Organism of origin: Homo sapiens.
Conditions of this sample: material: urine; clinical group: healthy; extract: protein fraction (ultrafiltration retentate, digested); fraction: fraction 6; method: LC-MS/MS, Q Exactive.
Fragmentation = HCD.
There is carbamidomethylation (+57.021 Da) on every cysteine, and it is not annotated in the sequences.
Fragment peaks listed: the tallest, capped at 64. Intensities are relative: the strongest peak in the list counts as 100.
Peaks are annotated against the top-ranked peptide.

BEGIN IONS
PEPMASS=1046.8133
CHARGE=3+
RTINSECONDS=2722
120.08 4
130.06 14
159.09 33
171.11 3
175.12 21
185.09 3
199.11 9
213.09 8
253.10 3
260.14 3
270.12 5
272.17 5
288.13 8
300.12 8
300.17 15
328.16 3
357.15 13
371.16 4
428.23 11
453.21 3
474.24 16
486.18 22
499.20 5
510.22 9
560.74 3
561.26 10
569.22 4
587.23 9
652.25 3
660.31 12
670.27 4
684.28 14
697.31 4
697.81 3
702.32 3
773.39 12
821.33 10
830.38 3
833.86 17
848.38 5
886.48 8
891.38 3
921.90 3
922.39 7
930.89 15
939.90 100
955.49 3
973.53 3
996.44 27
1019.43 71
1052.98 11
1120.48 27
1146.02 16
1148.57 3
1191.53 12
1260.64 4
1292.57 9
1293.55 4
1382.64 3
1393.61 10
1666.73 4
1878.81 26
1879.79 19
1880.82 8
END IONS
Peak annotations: y1 = 175.12 | y3 = 453.21 | y5 = 684.28 | y6 = 821.33 | y7 = 922.39 | y8 = 1019.43 | y8 2+ = 510.22 | y9 = 1120.48 | y9 2+ = 560.74 | y10 = 1191.53 | y11 = 1292.57 | y12 = 1393.61 | y12 2+ = 697.31 | y15 = 1666.73 | y15 2+ = 833.86 | y16 2+ = 891.38 | y17 = 1878.81 | y17 2+ = 939.90 | y18 2+ = 996.44 | y19 2+ = 1052.98 | y20 2+ = 1146.02 | y24 2+ = 1382.64 | b2 = 288.13 | b7 = 848.38 | b10 = 1260.64 | y17-H2O 2+ = 930.89 | b2-H2O = 270.12 | b3-H2O = 357.15 | b6-H2O = 702.32 | b7-H2O = 830.38 | a2 = 260.14 | int(PT-CO) = 171.11 | int(SP) = 185.09 | int(PT) = 199.11 | int(PD) = 213.09 | int(WL-CO) = 272.17 | int(PDS) = 300.12 | int(WL) = 300.17 | int(PDSA) = 371.16 | int(QWL) = 428.23 | int(PTFQ) = 474.24 | int(PDSAD) = 486.18 | int(PDSADT) = 587.23 | F immonium = 120.08 | W immonium = 159.09
Shortlist:
1) WTSPTFQWLIPDSADTTATPTHCAYDR (prob. 99%)
PTMs: only the fixed ones | Elemental formula: C140H200N36O45S | Theoretical neutral mass: 3137.4189 Da | Mass error: -0.3 ppm | Measured neutral mass: 3137.418 Da | Stretches of unproven order: W1-T2, P4-Q7, S13-D15, C23-A24, Y25-D26